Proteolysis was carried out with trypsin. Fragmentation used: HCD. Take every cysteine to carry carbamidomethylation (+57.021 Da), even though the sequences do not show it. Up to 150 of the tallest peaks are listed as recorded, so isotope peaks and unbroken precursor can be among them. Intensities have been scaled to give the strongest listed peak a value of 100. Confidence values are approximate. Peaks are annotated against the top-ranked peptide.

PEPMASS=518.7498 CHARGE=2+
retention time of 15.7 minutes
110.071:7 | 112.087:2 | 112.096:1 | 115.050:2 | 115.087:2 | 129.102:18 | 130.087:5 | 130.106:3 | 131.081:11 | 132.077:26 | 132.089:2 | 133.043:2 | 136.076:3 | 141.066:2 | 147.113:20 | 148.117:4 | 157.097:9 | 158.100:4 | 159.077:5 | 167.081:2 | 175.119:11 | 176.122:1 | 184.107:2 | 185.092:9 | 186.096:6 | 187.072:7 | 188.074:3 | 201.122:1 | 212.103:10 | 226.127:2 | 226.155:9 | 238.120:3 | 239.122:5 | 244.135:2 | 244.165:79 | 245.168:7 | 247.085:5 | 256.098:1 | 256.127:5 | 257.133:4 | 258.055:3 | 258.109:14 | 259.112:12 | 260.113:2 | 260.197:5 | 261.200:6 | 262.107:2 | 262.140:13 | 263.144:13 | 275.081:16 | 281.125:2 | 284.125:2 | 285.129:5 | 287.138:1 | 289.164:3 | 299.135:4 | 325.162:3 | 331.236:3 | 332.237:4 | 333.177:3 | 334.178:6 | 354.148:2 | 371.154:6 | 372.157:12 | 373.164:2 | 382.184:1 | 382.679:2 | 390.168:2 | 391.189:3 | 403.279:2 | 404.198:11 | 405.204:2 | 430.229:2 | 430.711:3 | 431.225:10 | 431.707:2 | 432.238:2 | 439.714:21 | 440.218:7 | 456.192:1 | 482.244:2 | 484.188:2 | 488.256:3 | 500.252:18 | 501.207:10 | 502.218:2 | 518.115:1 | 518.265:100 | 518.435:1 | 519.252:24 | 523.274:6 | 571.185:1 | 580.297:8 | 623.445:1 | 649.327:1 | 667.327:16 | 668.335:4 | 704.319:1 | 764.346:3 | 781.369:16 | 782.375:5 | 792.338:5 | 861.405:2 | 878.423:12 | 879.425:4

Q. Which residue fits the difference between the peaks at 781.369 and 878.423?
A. That is a gap of 97.054, so it matches proline (P) (residue mass 97.053).

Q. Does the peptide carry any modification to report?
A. No, none to report.

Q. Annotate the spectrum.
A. 175.12 is y1, 289.16 is y2, 523.27 is y4, 580.30 is y5, 667.33 is y6, 781.37 is y7, 391.19 is y7^2, 878.42 is y8, 439.71 is y8^2, 159.08 is b2, 256.13 is b3, 325.16 is y6-18^2, 764.35 is y7-17, 382.18 is y7-18^2, 382.68 is y7-17^2, 861.41 is y8-17, 430.71 is y8-18^2, 141.07 is b2-18, 238.12 is b3-18, 131.08 is a2, 281.13 is PNS-18 internal, 299.14 is PNS internal, 110.07 is immonium H, 112.09 is immonium R-17, 176.12 is y1 13C, 440.22 is y8^2 13C, 668.34 is y6 13C, 782.38 is y7 13C, 879.43 is y8 13C

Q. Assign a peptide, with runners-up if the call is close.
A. SAPNSGPHNR
Conf.: almost certain, 99%